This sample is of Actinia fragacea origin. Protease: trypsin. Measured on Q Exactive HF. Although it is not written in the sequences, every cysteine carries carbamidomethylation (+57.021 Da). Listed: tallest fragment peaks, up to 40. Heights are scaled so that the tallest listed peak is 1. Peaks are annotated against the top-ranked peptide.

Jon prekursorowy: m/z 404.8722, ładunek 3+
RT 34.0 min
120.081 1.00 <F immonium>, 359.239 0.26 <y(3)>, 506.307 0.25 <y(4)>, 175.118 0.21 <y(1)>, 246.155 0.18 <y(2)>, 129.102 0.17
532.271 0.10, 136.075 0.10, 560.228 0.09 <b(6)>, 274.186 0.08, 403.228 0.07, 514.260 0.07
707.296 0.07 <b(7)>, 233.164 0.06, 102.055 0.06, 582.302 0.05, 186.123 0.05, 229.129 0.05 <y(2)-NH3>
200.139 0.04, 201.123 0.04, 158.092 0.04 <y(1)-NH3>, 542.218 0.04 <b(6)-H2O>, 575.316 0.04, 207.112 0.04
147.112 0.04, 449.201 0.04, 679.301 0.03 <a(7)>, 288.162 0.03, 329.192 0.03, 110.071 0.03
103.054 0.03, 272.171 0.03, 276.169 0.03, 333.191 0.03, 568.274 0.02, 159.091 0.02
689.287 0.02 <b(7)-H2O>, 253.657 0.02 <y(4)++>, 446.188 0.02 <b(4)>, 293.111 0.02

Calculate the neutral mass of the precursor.
Subtract 1.00728 from the m/z and multiply the result by 3: 1211.595 Da.

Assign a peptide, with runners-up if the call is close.
KSDDGGFFIAR
Confidence: secure, 99%

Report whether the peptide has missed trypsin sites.
1: after K1.

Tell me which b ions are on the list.
b4, b6 and b7.

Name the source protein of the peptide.
Tyrosine-protein kinase (LOC116293580, A0A6P8HKI4, Actinia tenebrosa), residues 175 to 185.